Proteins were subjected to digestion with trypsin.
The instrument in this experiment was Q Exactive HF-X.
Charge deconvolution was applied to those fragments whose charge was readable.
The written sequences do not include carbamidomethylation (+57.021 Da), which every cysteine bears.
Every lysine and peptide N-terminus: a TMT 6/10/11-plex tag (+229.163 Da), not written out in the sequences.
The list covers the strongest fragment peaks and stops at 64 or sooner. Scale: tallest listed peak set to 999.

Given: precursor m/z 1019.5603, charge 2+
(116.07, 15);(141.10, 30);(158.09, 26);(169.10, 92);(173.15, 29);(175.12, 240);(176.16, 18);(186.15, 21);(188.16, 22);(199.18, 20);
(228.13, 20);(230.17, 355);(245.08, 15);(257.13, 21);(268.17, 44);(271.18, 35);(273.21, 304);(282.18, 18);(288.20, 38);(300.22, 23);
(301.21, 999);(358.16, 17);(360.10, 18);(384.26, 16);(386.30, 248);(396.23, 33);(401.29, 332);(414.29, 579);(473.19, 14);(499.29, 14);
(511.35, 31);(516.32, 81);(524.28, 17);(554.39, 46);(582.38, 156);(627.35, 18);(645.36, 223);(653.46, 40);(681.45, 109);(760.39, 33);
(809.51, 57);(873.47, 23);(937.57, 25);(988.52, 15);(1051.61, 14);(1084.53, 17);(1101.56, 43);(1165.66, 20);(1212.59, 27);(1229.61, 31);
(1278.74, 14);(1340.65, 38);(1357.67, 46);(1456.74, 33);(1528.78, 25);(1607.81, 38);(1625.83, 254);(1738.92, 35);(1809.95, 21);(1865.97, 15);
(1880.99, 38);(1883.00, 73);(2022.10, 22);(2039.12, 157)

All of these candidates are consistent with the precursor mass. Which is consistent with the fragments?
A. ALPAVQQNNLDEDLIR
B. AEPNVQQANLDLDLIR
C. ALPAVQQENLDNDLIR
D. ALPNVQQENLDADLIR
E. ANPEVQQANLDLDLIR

A.

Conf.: 0.99
Ions assigned: y1 at 175.12, y2 at 288.20, y3 at 401.29, y4 at 516.32, y5 at 645.36, y6 at 760.39, y7 at 873.47, y9 at 1101.56, y10 at 1229.61, y11 at 1357.67, y12 at 1456.74, b1 at 301.21, b2 at 414.29, b3 at 511.35, b4 at 582.38, b5 at 681.45, b6 at 809.51, b7 at 937.57, b8 at 1051.61, b9 at 1165.66, b10 at 1278.74, y1-NH3 at 158.09, y2-NH3 at 271.18, y3-NH3 at 384.26, y4-NH3 at 499.29, y5-H2O at 627.35, y9-NH3 at 1084.53, y10-NH3 at 1212.59, y11-NH3 at 1340.65, y14-NH3 at 1607.81, a1 at 273.21, a2 at 386.30, a4 at 554.39, a5 at 653.46, int. PA-CO at 141.10, int. PA at 169.10, int. VQ at 228.13, int. DE at 245.08, int. QQ at 257.13, int. PAV at 268.17, int. LPA at 282.18, int. LDE at 358.16, int. DED at 360.10, int. PAVQ at 396.23, int. LDED at 473.19, int. PAVQQ at 524.28, cleaved tag at 230.17